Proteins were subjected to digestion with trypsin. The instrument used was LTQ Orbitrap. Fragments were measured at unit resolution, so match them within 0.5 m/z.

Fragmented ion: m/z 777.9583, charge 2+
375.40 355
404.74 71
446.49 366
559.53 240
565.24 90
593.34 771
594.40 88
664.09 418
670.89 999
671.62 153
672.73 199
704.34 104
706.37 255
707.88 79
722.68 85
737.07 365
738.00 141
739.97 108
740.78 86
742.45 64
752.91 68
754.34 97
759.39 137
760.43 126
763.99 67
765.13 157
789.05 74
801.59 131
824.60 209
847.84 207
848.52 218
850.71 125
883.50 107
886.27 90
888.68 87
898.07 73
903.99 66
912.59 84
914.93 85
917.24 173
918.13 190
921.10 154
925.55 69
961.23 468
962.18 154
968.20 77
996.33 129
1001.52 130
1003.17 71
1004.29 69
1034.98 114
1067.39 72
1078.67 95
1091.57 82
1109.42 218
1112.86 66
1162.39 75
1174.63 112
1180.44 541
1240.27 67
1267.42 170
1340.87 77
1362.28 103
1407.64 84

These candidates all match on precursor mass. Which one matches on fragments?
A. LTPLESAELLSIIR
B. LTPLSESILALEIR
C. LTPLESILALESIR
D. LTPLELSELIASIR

LTPLELSELIASIR, option D. Count the b and y ions that match: 6 for A, 4 for B, 9 for C and 15 for D.

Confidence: very strong
Peak identities:
- 375.40: y3+ +SIR
- 446.49: y4+ +A
- 559.53: y5+ +I
- 672.73: y6+ +L
- 801.59: y7+ +E
- 888.68: y8+ +S
- 1001.52: y9+ +L
- 1340.87: y12+ +PLE
- 670.89: y12++
- 883.50: b8+
- 1112.86: y10-H2O+